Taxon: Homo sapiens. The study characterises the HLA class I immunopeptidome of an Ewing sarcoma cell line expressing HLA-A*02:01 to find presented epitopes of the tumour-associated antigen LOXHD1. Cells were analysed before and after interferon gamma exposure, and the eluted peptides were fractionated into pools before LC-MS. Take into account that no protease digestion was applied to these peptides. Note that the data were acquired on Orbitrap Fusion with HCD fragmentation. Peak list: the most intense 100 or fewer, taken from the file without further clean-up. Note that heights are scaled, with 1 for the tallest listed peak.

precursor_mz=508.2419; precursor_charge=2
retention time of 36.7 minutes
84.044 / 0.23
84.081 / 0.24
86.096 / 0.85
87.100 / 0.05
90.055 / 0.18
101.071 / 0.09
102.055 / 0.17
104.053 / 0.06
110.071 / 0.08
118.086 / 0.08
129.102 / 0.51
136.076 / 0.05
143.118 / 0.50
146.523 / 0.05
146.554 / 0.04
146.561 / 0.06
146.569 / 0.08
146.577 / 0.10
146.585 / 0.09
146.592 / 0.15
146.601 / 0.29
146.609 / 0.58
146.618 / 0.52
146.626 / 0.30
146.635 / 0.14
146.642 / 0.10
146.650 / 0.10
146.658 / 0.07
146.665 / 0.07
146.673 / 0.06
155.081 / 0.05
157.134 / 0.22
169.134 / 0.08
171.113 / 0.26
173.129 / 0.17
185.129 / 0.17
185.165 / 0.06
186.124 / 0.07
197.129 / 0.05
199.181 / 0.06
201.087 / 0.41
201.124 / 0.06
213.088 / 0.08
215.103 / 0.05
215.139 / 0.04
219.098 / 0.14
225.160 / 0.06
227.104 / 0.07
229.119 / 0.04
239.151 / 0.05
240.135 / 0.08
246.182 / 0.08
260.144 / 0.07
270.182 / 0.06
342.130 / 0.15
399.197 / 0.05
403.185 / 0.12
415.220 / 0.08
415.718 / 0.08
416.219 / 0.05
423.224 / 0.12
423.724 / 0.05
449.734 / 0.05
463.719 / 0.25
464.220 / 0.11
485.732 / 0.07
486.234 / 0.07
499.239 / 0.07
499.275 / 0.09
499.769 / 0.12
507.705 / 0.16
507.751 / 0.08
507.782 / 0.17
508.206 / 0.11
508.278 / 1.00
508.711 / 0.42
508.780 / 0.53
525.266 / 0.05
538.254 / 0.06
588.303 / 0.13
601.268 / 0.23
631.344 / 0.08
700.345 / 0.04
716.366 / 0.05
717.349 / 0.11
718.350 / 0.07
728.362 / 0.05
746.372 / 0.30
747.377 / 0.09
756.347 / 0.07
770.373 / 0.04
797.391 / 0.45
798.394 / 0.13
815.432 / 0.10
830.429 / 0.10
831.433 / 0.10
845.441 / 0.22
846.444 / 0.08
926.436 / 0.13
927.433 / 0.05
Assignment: KMPDEPVEA (confident)
Formula: C43H70N10O16S | Intensity explained: 21% | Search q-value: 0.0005 | Protein: Bromodomain-containing protein 3 (BRD3, Q15059) | Protein positions: 414-422 | Observed mass: 1014.469 Da
Identified fragments:
  84.044 imm(E-18)
  84.081 imm(K-17)
  90.055 y1
  102.055 imm(E)
  104.053 imm(M)
  201.087 y2-18
  219.098 y2
  260.144 b2
  399.197 b7^2
  415.220 y4
  416.219 y4 isotope
  463.719 b8^2
  464.220 b8^2 isotope
  499.239 prec-18^2
  601.268 b5
  756.347 y7
  797.391 b7
  798.394 b7 isotope
  926.436 b8
  927.433 b8 isotope
Probable co-eluting peptide: GLVDEQQKV/2 at m/z 508.28, with y1 118.086, b2 171.113, y2 246.182, b3 270.182, y5 631.344, y6 746.372, b7 770.373, y7 845.441